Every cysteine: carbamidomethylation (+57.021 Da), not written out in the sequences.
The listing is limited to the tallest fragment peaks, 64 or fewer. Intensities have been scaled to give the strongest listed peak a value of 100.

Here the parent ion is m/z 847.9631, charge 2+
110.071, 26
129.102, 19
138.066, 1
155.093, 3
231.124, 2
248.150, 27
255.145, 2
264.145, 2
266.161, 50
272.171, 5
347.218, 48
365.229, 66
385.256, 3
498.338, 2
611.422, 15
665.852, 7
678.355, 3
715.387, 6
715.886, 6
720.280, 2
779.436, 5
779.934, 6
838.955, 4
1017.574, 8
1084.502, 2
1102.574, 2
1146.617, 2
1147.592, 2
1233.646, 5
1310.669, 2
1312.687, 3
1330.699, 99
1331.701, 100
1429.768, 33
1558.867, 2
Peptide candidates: {"HKVPSEGAYDIILPR": 0.99}
Elemental formula: C77H123N21O22
Share of listed intensity explained: 94%
Backbone bonds with an ion: 10 of 14
Protein: G-protein coupled receptor family C group 5 member C (GPRC5C, Q9NQ84)
Residues: 379-393
Neutral mass: 1693.912 Da
Residues the ladder does not order: G7-D10, P14-R15
Identified fragments:
1331.701,y12 iso1
1330.699,y12
365.229,b3
266.161,b2
347.218,b3-H2O
1429.768,y13
248.150,b2-H2O
110.071,Imm-H
611.422,y5
1017.574,y9
665.852,y12++
715.886,y13++ iso1
779.934,y14++ iso1
715.387,y13++
272.171,y2
779.436,y14++
1233.646,y11
838.955,precursor-H2O++
385.256,y3
678.355,b6
1312.687,y12-H2O
1084.502,b10
255.145,y2-NH3
498.338,y4
1310.669,b12
1146.617,y10

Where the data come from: The specimen is from Homo sapiens. Fragmented by HCD.